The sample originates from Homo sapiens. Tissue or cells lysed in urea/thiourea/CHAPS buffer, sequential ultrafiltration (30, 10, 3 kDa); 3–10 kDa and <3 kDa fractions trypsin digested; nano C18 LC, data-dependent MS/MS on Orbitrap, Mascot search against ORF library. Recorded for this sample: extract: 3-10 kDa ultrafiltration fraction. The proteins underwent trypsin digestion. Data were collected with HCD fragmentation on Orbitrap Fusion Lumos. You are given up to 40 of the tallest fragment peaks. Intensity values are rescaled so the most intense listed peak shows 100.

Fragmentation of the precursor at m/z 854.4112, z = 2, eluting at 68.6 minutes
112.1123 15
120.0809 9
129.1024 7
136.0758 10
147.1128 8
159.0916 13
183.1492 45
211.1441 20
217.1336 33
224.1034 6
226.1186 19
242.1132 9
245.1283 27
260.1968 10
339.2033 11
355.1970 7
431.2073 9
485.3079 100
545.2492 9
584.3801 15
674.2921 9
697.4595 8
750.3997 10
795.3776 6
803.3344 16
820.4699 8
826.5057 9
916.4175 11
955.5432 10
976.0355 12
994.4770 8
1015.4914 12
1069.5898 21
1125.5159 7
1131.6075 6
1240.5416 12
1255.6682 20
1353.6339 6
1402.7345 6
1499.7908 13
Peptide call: (+26.02)-QSLLDMAQTWGEFR
Estimated probability: 40%
Competing matches: anything else (confidence 60%)
Observed mass: 1706.808 Da
Peak assignments: imm(F) at 120.0809; imm(W) at 159.0916; b2-H2O at 224.1034; b2 at 242.1132; b3 at 355.1970; y6 at 795.3776; y8 at 994.4770; y9 at 1125.5159; y10 at 1240.5416; y11 at 1353.6339